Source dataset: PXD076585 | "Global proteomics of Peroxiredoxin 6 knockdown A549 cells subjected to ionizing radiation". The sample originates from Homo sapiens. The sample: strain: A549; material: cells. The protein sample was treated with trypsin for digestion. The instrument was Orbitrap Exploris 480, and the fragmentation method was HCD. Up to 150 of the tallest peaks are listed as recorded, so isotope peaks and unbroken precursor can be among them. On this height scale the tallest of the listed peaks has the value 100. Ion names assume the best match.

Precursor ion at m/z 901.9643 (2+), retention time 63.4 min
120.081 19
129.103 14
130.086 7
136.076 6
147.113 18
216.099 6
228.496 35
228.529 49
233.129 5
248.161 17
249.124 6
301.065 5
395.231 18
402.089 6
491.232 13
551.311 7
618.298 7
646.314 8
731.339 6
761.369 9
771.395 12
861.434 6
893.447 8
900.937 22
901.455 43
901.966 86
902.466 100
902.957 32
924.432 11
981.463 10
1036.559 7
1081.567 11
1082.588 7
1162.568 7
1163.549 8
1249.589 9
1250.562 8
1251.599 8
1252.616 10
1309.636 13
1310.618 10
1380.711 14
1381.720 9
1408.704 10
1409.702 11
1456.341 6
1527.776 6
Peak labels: none made
Likeliest peptide: not identified
Measured neutral mass: 1801.914 Da